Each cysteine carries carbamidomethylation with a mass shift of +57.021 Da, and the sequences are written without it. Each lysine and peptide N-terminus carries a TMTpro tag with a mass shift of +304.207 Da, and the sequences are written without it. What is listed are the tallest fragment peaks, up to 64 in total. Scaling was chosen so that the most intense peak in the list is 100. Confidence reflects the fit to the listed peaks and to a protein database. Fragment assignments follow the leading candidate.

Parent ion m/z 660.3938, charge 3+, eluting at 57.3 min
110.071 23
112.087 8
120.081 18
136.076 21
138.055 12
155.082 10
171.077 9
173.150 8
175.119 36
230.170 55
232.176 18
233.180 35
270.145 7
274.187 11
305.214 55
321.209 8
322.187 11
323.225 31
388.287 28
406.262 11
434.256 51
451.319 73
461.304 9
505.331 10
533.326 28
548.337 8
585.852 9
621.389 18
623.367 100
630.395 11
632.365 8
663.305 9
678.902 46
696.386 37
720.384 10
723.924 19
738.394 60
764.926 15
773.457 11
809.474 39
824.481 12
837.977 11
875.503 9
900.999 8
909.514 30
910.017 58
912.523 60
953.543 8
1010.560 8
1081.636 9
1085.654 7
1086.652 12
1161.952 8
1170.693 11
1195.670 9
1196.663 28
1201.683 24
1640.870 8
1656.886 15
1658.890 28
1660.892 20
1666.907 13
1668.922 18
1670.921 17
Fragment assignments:
451.319 → y1 +K
623.367 → y3 +GD
738.394 → y4 +N(+0.98)
1170.693 → y5 +K
585.852 → y5 2+
723.924 → y7 2+ +YI
773.457 → y8 2+ +V
434.256 → b1 +E
533.326 → b2 +V
696.386 → b3 +Y
809.474 → b4 +I
621.389 → b5 2+ +K
678.902 → b6 2+ +N(+0.98)
764.926 → b8 2+ +GD
548.337 → y2-H2O
720.384 → y4-H2O
406.262 → a1
505.331 → a2
824.481 → internal YIKN(+0.98)
136.076 → imm. Y
305.214 → cleaved tag
Call: EVYIKN(+0.98)GDK (confidence 0.99)
PTMs: deamidation on N6; Molecular formula: C71[13C]21H150N14[15N]6O26; Calculated monoisotopic mass: 1978.1557 Da; Error: +2.0 ppm; Explained intensity: 45%; Bonds covered: 7 of 8; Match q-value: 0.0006; Precursor neutral mass: 1978.160 Da

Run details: The sample originates from Homo sapiens. Protease used: trypsin. Instrument used: Orbitrap Exploris 480. Fragmentation used: HCD.